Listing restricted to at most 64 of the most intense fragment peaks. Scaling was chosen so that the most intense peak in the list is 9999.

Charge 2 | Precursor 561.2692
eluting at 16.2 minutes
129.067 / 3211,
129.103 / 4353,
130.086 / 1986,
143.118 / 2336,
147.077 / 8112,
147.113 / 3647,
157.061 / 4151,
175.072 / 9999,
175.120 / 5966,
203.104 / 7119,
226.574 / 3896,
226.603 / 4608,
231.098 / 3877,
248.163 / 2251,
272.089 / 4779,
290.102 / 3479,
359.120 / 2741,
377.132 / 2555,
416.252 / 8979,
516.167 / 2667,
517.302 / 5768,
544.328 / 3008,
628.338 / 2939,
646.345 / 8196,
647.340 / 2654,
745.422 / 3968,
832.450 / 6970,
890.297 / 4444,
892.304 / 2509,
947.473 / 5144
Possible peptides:
1. SSDSVETPATK - confident
Mods: none; Mass error: -0.8 ppm; Explained intensity: 74%; Cleavages seen: 8 of 10; Specificity: one end was not made by the enzyme
Assigned peaks: 175.07 is b2; 416.25 is y4; 646.35 is y6; 147.08 is a2; 203.10 is int. ET-CO; 832.45 is y8; 517.30 is y5; 947.47 is y9; 272.09 is b3-H2O; 129.10 is y1-H2O; 157.06 is b2-H2O; 745.42 is y7; 231.10 is int. ET; 147.11 is y1; 290.10 is b3; 628.34 is y6-H2O; 359.12 is b4-H2O; 377.13 is b4; 248.16 is y2; 130.09 is y1-NH3

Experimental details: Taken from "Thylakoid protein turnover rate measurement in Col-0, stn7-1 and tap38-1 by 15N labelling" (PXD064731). organism=Arabidopsis thaliana. Sample details: strain: Col-0; genotype: wild type; treatment: 15N metabolic labelling. Enzyme: trypsin. The fragmentation method was HCD, and the measurements were made on Orbitrap Exploris 240.